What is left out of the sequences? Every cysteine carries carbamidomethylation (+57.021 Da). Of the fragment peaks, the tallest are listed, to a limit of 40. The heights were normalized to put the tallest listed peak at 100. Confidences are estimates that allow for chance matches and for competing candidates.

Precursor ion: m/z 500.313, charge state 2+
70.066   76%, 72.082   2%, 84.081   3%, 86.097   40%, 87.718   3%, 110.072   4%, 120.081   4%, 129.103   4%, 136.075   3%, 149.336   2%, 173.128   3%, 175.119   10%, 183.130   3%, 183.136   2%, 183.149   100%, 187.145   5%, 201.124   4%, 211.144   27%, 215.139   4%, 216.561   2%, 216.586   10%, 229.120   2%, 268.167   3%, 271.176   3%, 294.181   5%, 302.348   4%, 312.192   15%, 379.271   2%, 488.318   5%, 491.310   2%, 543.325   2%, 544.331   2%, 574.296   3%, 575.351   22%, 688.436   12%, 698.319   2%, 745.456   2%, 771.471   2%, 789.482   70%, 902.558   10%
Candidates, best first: {"PITISTVLR": 0.99}
Modified residues: none
Calculated mass: 998.6124 Da
Share of listed intensity explained: 85%
Bond coverage: 5 of 8
Stretches of unproven order: P1-I2, T6-L8
Annotated peaks:
70.066   76% P immonium, 72.082   2% V immonium, 84.081   3% ?, 86.097   40% L/I immonium, 87.718   3% ?, 110.072   4% ?, 120.081   4% ?, 129.103   4% ?, 136.075   3% ?, 149.336   2% ?, 173.128   3% int. IS-28, 175.119   10% y1, 183.130   3% ?, 183.136   2% ?, 183.149   100% a2, 187.145   5% int. IT-28, 201.124   4% int. IS, 211.144   27% b2, 215.139   4% int. IT, 216.561   2% ?, 216.586   10% ?, 229.120   2% ?, 268.167   3% ?, 271.176   3% y2-17, 294.181   5% b3-18, 302.348   4% ?, 312.192   15% b3, 379.271   2% ?, 488.318   5% y4, 491.310   2% prec-18^2, 543.325   2% ?, 544.331   2% ?, 574.296   3% ?, 575.351   22% y5, 688.436   12% y6, 698.319   2% ?, 745.456   2% ?, 771.471   2% y7-18, 789.482   70% y7, 902.558   10% ?

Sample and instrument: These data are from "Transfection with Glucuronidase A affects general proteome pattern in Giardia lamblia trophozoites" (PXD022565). Derived from Giardia duodenalis assemblage B. Sample details: strain: WBC6; material: trophozoites; genotype: wild type (untransfected); medium: modified TYI-S-33. For digestion, trypsin was used. For these measurements the instrument was Q Exactive HF and fragmentation was done by HCD.